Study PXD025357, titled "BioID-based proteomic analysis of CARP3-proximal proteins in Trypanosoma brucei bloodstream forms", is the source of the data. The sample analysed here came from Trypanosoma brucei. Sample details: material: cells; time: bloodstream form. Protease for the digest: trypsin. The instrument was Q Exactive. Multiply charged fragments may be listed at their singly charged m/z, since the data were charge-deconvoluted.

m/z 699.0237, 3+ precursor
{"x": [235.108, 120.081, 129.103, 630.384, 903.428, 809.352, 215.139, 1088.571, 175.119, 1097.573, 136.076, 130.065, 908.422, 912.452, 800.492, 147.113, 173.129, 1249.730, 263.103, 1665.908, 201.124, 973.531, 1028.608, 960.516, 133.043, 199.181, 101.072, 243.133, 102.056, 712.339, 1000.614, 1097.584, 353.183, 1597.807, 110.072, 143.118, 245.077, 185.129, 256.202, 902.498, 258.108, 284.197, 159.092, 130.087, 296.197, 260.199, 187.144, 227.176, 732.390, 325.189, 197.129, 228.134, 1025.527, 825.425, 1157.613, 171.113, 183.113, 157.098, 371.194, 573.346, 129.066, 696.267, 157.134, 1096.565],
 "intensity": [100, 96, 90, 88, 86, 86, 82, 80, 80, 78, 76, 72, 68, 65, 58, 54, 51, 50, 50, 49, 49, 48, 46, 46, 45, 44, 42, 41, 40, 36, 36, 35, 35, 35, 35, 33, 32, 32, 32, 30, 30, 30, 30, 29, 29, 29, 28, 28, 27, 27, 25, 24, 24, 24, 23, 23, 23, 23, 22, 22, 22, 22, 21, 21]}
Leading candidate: YGC[Carbamidomethyl]TDVLVVGAC[Carbamidomethyl]GLGAEIIK (very strong, 99%)
Modified residues: carbamidomethylation on C3 and carbamidomethylation on C12; Protein: Ubiquitin-activating enzyme E1, putative (Tb08.26A17.680, Q57XC5); Position in protein: 26-45; Protein's organism: Trypanosoma brucei; Order taken from the database: Y1-V6, G10-A11, G13-L14, G15-E17
Fragment annotation: 129.103 (y1-H2O), 630.384 (y6), 809.352 (b7), 1088.571 (y11), 136.076 (Imm-Y), 908.422 (b8), 800.492 (y8), 147.113 (y1), 960.516 (y9), 133.043 (Imm-C(cam)), 102.056 (Imm-E), 258.108 (internal GAE), 130.087 (y1-NH3), 260.199 (y2), 187.144 (y3++), 228.134 (internal VGA), 371.194 (internal LGAE), 696.267 (b6)